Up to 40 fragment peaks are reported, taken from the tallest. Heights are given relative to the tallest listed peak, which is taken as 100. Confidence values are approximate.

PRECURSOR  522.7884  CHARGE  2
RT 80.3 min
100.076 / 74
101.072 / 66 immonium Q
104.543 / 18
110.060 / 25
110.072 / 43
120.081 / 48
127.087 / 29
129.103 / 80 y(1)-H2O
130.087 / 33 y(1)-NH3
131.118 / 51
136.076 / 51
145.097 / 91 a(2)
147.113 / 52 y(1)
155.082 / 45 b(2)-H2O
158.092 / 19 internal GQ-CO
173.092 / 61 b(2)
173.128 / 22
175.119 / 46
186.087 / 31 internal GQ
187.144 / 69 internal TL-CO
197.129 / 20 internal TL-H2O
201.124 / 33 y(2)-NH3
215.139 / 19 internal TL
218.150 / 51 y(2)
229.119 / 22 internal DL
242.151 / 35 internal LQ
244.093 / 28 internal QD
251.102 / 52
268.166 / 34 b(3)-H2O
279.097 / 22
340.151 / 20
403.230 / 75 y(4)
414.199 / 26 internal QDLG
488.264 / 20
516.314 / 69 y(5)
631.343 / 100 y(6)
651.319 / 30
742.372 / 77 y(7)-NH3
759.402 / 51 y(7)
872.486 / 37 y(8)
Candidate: ATLQDLGQAK
Confidence: confident, 99%
Formula: C44H77N13O16 | Calculated mass: 1043.5611 Da | Bonds covered: 7 of 9 | Source protein: Chaperonin GroEL (groEL, Q7WNS4) | Organism: Bordetella bronchiseptica | Precursor neutral mass: 1043.562 Da | Order not fixed by the main ion series: A1-T2, G7-Q8

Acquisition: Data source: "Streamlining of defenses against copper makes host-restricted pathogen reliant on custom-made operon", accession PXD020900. Source species: Bordetella bronchiseptica. Sample details: material: cells; medium: Stainer-Scholte medium. The enzyme used for digestion was trypsin. Spectra were acquired on Q Exactive.